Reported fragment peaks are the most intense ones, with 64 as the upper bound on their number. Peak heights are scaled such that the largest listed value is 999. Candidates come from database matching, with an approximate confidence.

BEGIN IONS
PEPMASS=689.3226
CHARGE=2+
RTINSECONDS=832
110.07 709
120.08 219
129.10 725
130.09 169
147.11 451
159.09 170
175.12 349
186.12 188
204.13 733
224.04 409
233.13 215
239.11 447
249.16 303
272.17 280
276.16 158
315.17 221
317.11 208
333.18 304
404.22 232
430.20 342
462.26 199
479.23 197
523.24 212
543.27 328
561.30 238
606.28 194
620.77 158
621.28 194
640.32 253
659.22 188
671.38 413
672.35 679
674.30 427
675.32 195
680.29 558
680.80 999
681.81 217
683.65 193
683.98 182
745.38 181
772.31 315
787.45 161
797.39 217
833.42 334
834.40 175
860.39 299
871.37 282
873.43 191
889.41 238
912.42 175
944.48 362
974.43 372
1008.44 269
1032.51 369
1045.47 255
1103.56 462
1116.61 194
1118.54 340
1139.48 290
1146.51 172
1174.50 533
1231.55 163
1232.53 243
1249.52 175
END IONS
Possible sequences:
1. RNSGQMWNAEGK, confident, 99%
Modified residues: none; Chemical formula: C56H88N20O19S; Theoretical neutral mass: 1376.6255 Da; Backbone bonds with an ion: 7 of 11; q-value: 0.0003; Species: Cellulophaga lytica; Neutral mass: 1376.631 Da
Assigned peaks: y1 +K = 147.11, y2 +G = 204.13, y3 +E = 333.18, y4 +A = 404.22, b5 = 543.27, b6 +M = 674.30, b7 +W = 860.39, b8 +N = 974.43, b9 +A = 1045.47, b9++ = 523.24, b10 +E = 1174.50, b11 +G = 1231.55, y1-H2O = 129.10, y1-NH3 = 130.09, y2-H2O = 186.12, y3-H2O = 315.17, a10 = 1146.51, prec-NH3++ = 680.80, immonium W = 159.09

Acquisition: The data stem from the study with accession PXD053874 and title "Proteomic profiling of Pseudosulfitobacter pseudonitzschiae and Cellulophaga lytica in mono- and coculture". The study's record names Cellulophaga lytica and Pseudosulfitobacter pseudonitzschiae. Conditions of this sample: material: cells from agar colonies; medium: RMAR agar (1.2% agar). Protease used: trypsin. Note that the data were acquired on Orbitrap Exploris 480 with HCD fragmentation.